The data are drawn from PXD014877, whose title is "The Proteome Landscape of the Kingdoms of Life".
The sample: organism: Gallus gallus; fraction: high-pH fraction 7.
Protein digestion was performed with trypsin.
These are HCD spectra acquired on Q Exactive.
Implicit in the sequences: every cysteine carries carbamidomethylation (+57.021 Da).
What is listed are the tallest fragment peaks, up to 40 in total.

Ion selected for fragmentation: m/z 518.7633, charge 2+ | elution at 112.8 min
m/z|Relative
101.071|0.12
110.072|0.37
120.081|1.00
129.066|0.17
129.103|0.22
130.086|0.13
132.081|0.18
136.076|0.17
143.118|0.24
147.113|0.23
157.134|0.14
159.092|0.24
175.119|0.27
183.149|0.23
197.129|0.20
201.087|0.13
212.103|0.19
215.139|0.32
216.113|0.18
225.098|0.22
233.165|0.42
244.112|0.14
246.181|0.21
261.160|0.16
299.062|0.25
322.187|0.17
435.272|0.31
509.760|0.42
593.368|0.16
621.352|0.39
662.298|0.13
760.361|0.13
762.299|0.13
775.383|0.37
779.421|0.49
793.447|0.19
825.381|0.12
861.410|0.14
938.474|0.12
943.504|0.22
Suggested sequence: QESAWIFR
Posterior probability: 50%
Other candidates: QESAWLFR (confidence 50%)
The I/L forms fit the peaks equally well.
Peaks accounted for under the best match: a1+ = 101.07, imm(F) = 120.08, imm(W) = 159.09, y1+ = 175.12, y2+ = 322.19, y3+ = 435.27, precursor-H2O++ = 509.76, y4+ = 621.35, y6+ = 779.42